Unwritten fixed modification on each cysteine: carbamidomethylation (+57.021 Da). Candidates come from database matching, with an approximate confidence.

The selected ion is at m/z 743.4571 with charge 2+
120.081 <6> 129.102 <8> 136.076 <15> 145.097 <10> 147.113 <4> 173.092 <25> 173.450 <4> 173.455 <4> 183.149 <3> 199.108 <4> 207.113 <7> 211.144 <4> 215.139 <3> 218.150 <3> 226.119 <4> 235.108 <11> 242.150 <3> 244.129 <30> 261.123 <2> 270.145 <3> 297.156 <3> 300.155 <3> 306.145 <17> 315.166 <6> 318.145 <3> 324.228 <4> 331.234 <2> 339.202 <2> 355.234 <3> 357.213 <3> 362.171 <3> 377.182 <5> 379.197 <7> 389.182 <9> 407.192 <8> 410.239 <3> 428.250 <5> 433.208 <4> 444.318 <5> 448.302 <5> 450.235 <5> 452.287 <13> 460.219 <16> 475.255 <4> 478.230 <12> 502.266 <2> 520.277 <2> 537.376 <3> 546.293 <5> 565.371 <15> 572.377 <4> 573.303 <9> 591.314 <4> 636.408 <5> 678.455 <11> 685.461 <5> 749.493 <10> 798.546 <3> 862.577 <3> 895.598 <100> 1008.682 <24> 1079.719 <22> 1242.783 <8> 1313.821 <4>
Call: TAAYALPLLQILAK [0.99]
Modified residues: none; Formula: C71H120N16O18; Monoisotopic mass: 1484.8967 Da; Error: +2.0 ppm; Matched intensity: 83%; From protein: ATP-dependent RNA helicase RhlE (rhlE2, A0AA86APU0); Organism: Sulfurospirillum multivorans; Neutral mass: 1484.900 Da
Marked peaks: 129.102 (y1-H2O+), 136.076 (imm(Y)), 145.097 (a2+), 147.113 (y1+), 173.092 (b2+), 183.149 (internal-LP-CO), 207.113 (internal-AY-CO), 211.144 (internal-LP), 218.150 (y2+), 226.119 (b3-H2O+), 235.108 (internal-AY), 242.150 (internal-LQ), 244.129 (b3+), 306.145 (internal-AAY), 324.228 (internal-LPL), 331.234 (y3+), 355.234 (internal-LLQ), 377.182 (internal-AAYA), 379.197 (a4+), 389.182 (b4-H2O+), 407.192 (b4+), 444.318 (y4+), 448.302 (y8++), 450.235 (a5+), 452.287 (internal-PLLQ), 460.219 (b5-H2O+), 478.230 (b5+), 565.371 (internal-PLLQI), 572.377 (y5+), 573.303 (b6-H2O+), 591.314 (b6+), 678.455 (internal-PLLQIL), 685.461 (y6+), 798.546 (y7+), 895.598 (y8+), 1008.682 (y9+), 1079.719 (y10+), 1242.783 (y11+), 1313.821 (y12+)

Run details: Species in the dataset: Sulfurospirillum multivorans and Sulfurospirillum cavolei NBRC 109482. Proteomics of Sulfurospirillum multivorans and Sulfurospirillum cavolei to study fermentative hydrogen production. Cells were grown on pyruvate alone (fermentation) or pyruvate with fumarate as electron acceptor (respiration), and their proteomes were compared to identify the hydrogenase and enzymes involved in fermentation. The sample: material: cells; extract: crude extract, short SDS gel cleanup. Proteolysis was carried out with trypsin. Instrument: Orbitrap Fusion; fragmentation: HCD.